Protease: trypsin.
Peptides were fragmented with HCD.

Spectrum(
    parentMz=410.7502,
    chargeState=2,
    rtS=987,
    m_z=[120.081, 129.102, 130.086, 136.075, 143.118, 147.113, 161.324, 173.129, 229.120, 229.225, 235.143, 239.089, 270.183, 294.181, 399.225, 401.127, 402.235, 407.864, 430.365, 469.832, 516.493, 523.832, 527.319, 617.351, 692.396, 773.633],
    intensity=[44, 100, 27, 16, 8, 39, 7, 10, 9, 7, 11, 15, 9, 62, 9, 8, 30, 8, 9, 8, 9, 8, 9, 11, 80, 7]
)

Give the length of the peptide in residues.
Length: 7 residues.

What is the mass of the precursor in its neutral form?
819.486 Da, from (m/z − 1.00728) × 2.

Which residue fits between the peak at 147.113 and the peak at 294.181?
The step is 147.068; phenylalanine (F) has residue mass 147.068 and matches it.

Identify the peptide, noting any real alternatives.
KGLVEFK
How sure: 0.90

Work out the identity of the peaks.
- 120.081: Imm-F
- 129.102: y1-H2O
- 130.086: y1-NH3
- 147.113: y1
- 229.120: int(VE)
- 270.183: int(GLV)
- 294.181: y2
- 399.225: int(GLVE)
- 402.235: prec-NH3++
- 527.319: b5
- 692.396: y6

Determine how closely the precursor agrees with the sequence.
Referenced to the computed m/z of 410.7500, the error is +0.5 ppm.

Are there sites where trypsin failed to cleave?
1; cleavage was missed after K1.

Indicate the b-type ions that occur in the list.
b5.